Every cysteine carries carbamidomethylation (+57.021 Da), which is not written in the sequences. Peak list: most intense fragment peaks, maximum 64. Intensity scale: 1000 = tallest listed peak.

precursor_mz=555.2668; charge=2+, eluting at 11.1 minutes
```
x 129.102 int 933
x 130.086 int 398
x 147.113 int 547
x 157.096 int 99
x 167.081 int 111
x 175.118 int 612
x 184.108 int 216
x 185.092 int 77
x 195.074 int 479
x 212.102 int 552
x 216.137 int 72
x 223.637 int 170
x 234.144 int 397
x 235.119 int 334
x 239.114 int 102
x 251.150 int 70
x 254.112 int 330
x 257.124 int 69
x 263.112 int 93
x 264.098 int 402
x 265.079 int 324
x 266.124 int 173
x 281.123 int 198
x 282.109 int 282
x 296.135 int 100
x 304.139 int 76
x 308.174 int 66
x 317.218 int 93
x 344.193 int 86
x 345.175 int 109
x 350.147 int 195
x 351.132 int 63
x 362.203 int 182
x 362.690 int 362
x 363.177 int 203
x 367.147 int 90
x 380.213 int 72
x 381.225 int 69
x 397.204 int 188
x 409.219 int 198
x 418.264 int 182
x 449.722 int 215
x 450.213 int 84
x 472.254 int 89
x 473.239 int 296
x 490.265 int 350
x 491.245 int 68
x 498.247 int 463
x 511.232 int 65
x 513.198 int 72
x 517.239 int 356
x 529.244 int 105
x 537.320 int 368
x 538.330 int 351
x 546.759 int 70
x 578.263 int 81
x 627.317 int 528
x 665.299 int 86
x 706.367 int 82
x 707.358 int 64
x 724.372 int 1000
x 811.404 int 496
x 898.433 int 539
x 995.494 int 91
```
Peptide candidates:
  NPSSPHQQSK, 99%
Mods: none | Chemical formula: C45H72N16O17 | Monoisotopic mass: 1108.5261 Da | Mass error: -6.4 ppm | Bond coverage: 9 of 9 | From protein: Complex I assembly factor TIMMDC1, mitochondrial (Timmdc1, Q8BUY5) | Location: 275-284 | Organism: Mus musculus | Measured neutral mass: 1108.519 Da
Peak assignments:
```
x 129.102 int 933 assignment y1-H2O
x 130.086 int 398 assignment y1-NH3
x 147.113 int 547 assignment y1
x 157.096 int 99 assignment int. PS-CO
x 167.081 int 111 assignment int. PS-H2O
x 175.118 int 612 assignment ?
x 184.108 int 216 assignment a2
x 185.092 int 77 assignment int. PS
x 195.074 int 479 assignment b2-NH3
x 212.102 int 552 assignment b2
x 216.137 int 72 assignment y2-H2O
x 223.637 int 170 assignment ?
x 234.144 int 397 assignment y2
x 235.119 int 334 assignment int. PH
x 239.114 int 102 assignment ?
x 251.150 int 70 assignment ?
x 254.112 int 330 assignment ?
x 257.124 int 69 assignment int. QQ
x 263.112 int 93 assignment ?
x 264.098 int 402 assignment ?
x 265.079 int 324 assignment ?
x 266.124 int 173 assignment int. HQ
x 281.123 int 198 assignment b3-H2O
x 282.109 int 282 assignment b3-NH3
x 296.135 int 100 assignment ?
x 304.139 int 76 assignment ?
x 308.174 int 66 assignment ?
x 317.218 int 93 assignment ?
x 344.193 int 86 assignment y3-H2O
x 345.175 int 109 assignment y3-NH3
x 350.147 int 195 assignment ?
x 351.132 int 63 assignment ?
x 362.203 int 182 assignment y3
x 362.690 int 362 assignment y6++
x 363.177 int 203 assignment int. PHQ
x 367.147 int 90 assignment ?
x 380.213 int 72 assignment ?
x 381.225 int 69 assignment ?
x 397.204 int 188 assignment y7-H2O++
x 409.219 int 198 assignment ?
x 418.264 int 182 assignment ?
x 449.722 int 215 assignment y8++
x 450.213 int 84 assignment ?
x 472.254 int 89 assignment y4-H2O
x 473.239 int 296 assignment y4-NH3
x 490.265 int 350 assignment y4
x 491.245 int 68 assignment ?
x 498.247 int 463 assignment y9++
x 511.232 int 65 assignment ?
x 513.198 int 72 assignment ?
x 517.239 int 356 assignment ?
x 529.244 int 105 assignment ?
x 537.320 int 368 assignment ?
x 538.330 int 351 assignment ?
x 546.759 int 70 assignment parent-NH3++
x 578.263 int 81 assignment int. PHQQS
x 627.317 int 528 assignment y5
x 665.299 int 86 assignment ?
x 706.367 int 82 assignment y6-H2O
x 707.358 int 64 assignment ?
x 724.372 int 1000 assignment y6
x 811.404 int 496 assignment y7
x 898.433 int 539 assignment y8
x 995.494 int 91 assignment y9
```

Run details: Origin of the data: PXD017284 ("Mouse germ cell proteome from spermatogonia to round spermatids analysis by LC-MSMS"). The sample is from Mus musculus. Conditions of this sample: material: male germ cells; fraction: fraction 1. The digestion used trypsin. How were the spectra acquired? On Q Exactive HF, using HCD.